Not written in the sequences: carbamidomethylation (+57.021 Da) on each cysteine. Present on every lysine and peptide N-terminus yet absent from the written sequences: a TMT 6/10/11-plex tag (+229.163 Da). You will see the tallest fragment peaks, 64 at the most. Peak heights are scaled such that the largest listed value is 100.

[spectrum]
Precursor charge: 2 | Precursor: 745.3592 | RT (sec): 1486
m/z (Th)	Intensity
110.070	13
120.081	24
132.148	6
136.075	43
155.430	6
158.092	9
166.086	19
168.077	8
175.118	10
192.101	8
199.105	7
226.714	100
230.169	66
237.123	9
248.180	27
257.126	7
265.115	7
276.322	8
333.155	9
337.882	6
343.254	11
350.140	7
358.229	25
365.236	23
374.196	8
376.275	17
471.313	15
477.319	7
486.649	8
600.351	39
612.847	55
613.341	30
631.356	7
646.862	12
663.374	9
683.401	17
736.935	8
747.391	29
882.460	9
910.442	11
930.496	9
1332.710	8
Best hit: QIEM[Oxidation]YTQQGF, near certain, 99%
Modified residues: oxidation on M4 | Formula: C63[13C]4H101N14[15N]O21S | Monoisotopic mass: 1488.7122 Da | Intensity explained: 40% | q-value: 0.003 | Order not fixed by the main ion series: T6-G9
Assignments: 230.169: tag ion; 136.075: imm Y; 600.351: b3; 747.391: b4; 358.229: b1; 120.081: imm F; 166.086: y1; 683.401: b4-CH4SO; 471.313: b2; 910.442: b5; 333.155: y3-H2O; 882.460: a5

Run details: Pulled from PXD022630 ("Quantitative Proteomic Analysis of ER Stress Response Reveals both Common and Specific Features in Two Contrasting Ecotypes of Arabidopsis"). The sample comes from Arabidopsis thaliana. Sample conditions: material: whole seedlings. The enzyme used for digestion was trypsin. Fragment spectra were generated by HCD and measured on Q Exactive.